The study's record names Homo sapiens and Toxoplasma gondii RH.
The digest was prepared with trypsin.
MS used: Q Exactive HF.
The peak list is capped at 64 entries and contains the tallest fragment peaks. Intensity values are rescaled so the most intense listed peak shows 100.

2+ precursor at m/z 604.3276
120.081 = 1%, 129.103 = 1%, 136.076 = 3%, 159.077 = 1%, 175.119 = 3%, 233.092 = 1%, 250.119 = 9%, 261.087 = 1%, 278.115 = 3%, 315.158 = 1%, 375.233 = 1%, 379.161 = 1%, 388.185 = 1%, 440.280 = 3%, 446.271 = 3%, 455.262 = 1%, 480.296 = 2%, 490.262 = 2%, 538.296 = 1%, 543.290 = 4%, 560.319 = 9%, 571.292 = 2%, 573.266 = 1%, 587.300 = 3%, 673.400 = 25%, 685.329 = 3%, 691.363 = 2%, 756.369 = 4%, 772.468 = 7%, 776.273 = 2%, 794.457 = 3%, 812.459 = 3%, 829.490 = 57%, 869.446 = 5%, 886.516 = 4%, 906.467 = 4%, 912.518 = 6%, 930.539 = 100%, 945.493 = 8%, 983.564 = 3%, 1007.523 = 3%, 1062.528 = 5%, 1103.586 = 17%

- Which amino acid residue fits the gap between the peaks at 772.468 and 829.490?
  Spacing 57.022 -> glycine (G), residue mass 57.021.

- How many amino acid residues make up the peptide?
  11 residues.

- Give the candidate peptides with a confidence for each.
  1. NYTGVLNAISR: very strong

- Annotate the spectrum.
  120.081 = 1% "none", 129.103 = 1% "none", 136.076 = 3% "imm. Y", 159.077 = 1% "int TG", 175.119 = 3% "y1", 233.092 = 1% "none", 250.119 = 9% "a2", 261.087 = 1% "b2-NH3", 278.115 = 3% "b2", 315.158 = 1% "none", 375.233 = 1% "y3", 379.161 = 1% "b3", 388.185 = 1% "none", 440.280 = 3% "none", 446.271 = 3% "y4", 455.262 = 1% "none", 480.296 = 2% "none", 490.262 = 2% "none", 538.296 = 1% "y10-H2O++", 543.290 = 4% "y5-NH3", 560.319 = 9% "y5", 571.292 = 2% "none", 573.266 = 1% "none", 587.300 = 3% "none", 673.400 = 25% "y6", 685.329 = 3% "none", 691.363 = 2% "none", 756.369 = 4% "none", 772.468 = 7% "y7", 776.273 = 2% "none", 794.457 = 3% "none", 812.459 = 3% "y8-NH3", 829.490 = 57% "y8", 869.446 = 5% "none", 886.516 = 4% "none", 906.467 = 4% "none", 912.518 = 6% "none", 930.539 = 100% "y9", 945.493 = 8% "none", 983.564 = 3% "none", 1007.523 = 3% "none", 1062.528 = 5% "none", 1103.586 = 17% "none"